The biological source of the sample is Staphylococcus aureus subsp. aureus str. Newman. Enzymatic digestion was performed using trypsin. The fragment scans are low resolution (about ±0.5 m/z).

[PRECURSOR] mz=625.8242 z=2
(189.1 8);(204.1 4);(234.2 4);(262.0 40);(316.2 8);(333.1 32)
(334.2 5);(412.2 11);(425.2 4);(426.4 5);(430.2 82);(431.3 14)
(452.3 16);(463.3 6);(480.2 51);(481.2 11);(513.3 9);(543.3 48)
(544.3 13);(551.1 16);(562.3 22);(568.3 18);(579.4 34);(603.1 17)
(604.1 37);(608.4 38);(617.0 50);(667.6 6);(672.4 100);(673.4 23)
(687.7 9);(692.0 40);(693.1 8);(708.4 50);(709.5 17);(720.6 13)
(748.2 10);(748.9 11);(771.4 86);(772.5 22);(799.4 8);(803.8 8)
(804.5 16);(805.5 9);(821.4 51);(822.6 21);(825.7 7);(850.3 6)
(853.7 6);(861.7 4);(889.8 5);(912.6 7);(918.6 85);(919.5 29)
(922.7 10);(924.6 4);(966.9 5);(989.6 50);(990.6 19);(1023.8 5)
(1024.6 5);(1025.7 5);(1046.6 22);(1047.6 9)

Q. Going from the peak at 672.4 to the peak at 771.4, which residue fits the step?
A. The difference is 99.0, which corresponds to valine (V), residue mass 99.1.

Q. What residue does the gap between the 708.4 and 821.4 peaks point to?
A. The step is 113.0; leucine or isoleucine (L/I) has residue mass 113.1 and matches it.

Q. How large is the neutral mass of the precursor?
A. 1249.634 Da, calculated as (m/z − 1.00728) × 2.

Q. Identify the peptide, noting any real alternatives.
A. (cam)-FGAFVELPEGK
ID confidence: strong, 85%
Could also be: something else (very weak, 15%)

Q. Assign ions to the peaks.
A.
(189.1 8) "unknown";(204.1 4) "y2";(234.2 4) "a2";(262.0 40) "b2";(316.2 8) "unknown";(333.1 32) "y3 or b3"
(334.2 5) "unknown";(412.2 11) "y4-18";(425.2 4) "unknown";(426.4 5) "unknown";(430.2 82) "y4";(431.3 14) "y4 13C"
(452.3 16) "a4";(463.3 6) "unknown";(480.2 51) "b4";(481.2 11) "b4 13C";(513.3 9) "unknown";(543.3 48) "y5"
(544.3 13) "y5 13C";(551.1 16) "unknown";(562.3 22) "unknown";(568.3 18) "unknown";(579.4 34) "b5";(603.1 17) "unknown"
(604.1 37) "unknown";(608.4 38) "unknown";(617.0 50) "parent-18^2";(667.6 6) "unknown";(672.4 100) "y6";(673.4 23) "y6 13C"
(687.7 9) "unknown";(692.0 40) "unknown";(693.1 8) "unknown";(708.4 50) "b6";(709.5 17) "b6 13C";(720.6 13) "unknown"
(748.2 10) "unknown";(748.9 11) "unknown";(771.4 86) "y7";(772.5 22) "y7 13C";(799.4 8) "unknown";(803.8 8) "unknown"
(804.5 16) "unknown";(805.5 9) "unknown";(821.4 51) "b7";(822.6 21) "b7 13C";(825.7 7) "unknown";(850.3 6) "unknown"
(853.7 6) "unknown";(861.7 4) "unknown";(889.8 5) "unknown";(912.6 7) "unknown";(918.6 85) "y8";(919.5 29) "y8 13C"
(922.7 10) "unknown";(924.6 4) "unknown";(966.9 5) "unknown";(989.6 50) "y9";(990.6 19) "y9 13C";(1023.8 5) "unknown"
(1024.6 5) "unknown";(1025.7 5) "unknown";(1046.6 22) "y10";(1047.6 9) "unknown"